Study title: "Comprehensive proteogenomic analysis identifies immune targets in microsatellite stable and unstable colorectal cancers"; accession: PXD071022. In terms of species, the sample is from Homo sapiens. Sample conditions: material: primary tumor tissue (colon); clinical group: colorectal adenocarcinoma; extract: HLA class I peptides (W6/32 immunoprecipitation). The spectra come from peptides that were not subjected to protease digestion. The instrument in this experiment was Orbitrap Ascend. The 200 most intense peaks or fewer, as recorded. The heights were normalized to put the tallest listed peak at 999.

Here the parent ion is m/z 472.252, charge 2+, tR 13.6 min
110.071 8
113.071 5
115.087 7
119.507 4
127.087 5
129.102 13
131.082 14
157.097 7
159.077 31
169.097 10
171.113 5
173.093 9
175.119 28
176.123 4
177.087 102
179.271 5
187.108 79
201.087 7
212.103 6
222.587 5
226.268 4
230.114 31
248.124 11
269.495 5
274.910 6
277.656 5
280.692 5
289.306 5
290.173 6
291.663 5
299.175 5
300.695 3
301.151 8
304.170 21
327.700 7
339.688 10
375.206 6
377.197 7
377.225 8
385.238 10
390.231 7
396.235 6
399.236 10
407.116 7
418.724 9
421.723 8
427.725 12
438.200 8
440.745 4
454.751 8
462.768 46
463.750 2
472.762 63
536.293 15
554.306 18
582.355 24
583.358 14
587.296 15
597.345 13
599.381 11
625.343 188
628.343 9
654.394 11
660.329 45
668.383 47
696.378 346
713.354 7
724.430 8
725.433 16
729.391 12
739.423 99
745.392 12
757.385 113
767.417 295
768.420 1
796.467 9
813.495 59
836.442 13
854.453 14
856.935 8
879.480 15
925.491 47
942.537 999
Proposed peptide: RPAAGTAAASA
Est. probability: 99%
Modifications: none
Matched intensity: 41%
Source protein: Cyclin-dependent kinase inhibitor 1C (CDKN1C, P49918)
Protein's organism: Homo sapiens
Annotation: y2-H2O (159.077), y2 (177.087), y3-H2O (230.114), y3 (248.124), b6^2 (277.656), y4-H2O (301.151), b7-H2O^2 (304.170), b8-H2O^2 (339.688), b9-H2O^2 (375.206), b4 (396.235), b10-H2O^2 (418.724), b10^2 (427.725), b6-H2O (536.293), b6 (554.306), a7 (597.345), b7 (625.343), a8 (668.383), b8 (696.378), a9 (739.423), b9 (767.417), b9 13C (768.420), b10-H2O (836.442), b10 (854.453)